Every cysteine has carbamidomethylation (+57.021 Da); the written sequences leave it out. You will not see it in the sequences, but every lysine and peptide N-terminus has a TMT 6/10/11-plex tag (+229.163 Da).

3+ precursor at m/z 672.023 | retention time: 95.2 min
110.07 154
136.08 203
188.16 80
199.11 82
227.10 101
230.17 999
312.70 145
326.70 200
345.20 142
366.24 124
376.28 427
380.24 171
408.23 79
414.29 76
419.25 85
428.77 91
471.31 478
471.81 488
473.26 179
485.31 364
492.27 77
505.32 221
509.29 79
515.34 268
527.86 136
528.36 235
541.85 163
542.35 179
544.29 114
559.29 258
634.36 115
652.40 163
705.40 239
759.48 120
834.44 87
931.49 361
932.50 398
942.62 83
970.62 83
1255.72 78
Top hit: AITHYYIETSDDK (0.90)
Theoretical neutral mass: 2013.0461 Da
Cleavages seen: 5 of 12
Residues the ladder does not order: A1-I2, Y6-D12
Marked peaks: 376.28 (y1) | 414.29 (b2) | 515.34 (b3) | 652.40 (b4) | 326.70 (b4 2+) | 408.23 (b5 2+) | 110.07 (immonium H) | 136.08 (immonium Y) | 230.17 (cleaved tag)

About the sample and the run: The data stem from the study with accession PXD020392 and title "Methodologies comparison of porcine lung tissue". Sample organism: Sus scrofa domesticus. Digested with trypsin. MS instrument: Orbitrap Fusion Lumos | fragmentation: HCD.